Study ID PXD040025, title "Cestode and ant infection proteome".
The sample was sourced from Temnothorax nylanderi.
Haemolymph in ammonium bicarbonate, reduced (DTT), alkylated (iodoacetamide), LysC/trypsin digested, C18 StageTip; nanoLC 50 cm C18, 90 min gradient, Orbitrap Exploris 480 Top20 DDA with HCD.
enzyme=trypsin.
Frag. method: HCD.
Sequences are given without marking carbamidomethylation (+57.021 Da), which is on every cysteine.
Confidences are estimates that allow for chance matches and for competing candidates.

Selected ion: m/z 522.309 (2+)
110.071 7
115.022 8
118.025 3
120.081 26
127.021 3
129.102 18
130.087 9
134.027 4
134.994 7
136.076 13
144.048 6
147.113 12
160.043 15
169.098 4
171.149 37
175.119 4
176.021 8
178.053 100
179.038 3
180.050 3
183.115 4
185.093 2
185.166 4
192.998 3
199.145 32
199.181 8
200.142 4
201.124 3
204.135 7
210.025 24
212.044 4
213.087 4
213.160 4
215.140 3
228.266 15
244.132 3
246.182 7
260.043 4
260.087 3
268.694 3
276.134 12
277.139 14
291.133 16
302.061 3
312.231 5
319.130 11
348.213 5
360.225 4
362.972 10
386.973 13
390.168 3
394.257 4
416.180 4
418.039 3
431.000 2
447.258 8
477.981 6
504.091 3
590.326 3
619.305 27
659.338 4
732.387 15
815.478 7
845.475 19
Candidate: VVLIGDSGVGK - 0.95
Modifications: none | Elemental formula: C46H82N12O15 | Residues the ladder does not order: G5-D6, G8-V9
Interpreted peaks: 147.113: y1 +K | 204.135: y2 +G | 360.225: y4 +GV | 447.258: y5 +S | 619.305: y7 +GD | 732.387: y8 +I | 845.475: y9 +L | 199.145: b2 +VV | 312.231: b3 +L | 129.102: y1-18 | 130.087: y1-17 | 171.149: a2 | 244.132: int(SGV) | 260.087: int(GDS)